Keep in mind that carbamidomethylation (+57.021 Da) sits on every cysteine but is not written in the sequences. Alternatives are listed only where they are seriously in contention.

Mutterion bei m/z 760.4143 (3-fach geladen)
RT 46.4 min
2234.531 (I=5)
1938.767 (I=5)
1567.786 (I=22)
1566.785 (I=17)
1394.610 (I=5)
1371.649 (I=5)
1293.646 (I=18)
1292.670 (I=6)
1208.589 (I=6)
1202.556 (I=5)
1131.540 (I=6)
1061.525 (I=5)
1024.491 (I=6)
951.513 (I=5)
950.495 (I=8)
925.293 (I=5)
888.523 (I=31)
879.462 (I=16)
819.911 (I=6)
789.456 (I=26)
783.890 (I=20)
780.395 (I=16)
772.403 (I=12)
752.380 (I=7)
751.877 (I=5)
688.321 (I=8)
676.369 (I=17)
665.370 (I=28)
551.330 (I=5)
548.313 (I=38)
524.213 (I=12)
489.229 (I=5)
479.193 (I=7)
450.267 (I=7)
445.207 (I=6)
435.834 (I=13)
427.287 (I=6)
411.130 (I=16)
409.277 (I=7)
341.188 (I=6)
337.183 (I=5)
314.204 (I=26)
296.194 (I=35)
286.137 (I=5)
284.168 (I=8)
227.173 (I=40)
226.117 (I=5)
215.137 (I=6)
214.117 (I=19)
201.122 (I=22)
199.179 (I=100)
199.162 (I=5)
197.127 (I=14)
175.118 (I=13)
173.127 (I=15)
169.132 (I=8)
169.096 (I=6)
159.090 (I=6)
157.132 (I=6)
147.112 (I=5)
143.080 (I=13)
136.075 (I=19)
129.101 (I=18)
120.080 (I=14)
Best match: LISLLTAPVYEQAVDGGPGLHK with an M+1 precursor - 75%; alternatively LISLLTAPVYEQ(+0.98)AVDGGPGLHK - 15%
The 1 Da shift has two readings: isotope or deamidation.
Peak assignments under the best match: 199.179 is a2 | 227.173 is b2 | 296.194 is b3-H2O | 665.370 is y7 | 314.204 is b3 | 1567.786 is y15 M+1 | 201.122 is internal-IS | 783.890 is y15++ | 136.075 is Imm-Y | 129.101 is y1-H2O | 1566.785 is y15 | 780.395 is y8 | 879.462 is y9 | 173.127 is internal-IS-CO | 197.127 is internal-PV | 950.495 is y10 | 284.168 is y2 | 169.132 is internal-PV-CO | 688.321 is internal-PVYEQA | 409.277 is b4-H2O | 169.096 is internal-AP | 215.137 is internal-LT | 427.287 is b4 | 1061.525 is y11-NH3 | 551.330 is y5 | 489.229 is internal-PVYE | 147.112 is y1 | 286.137 is internal-AVD

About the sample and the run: This sample is of Homo sapiens origin. The protease used was trypsin. Note that fragmentation was by HCD.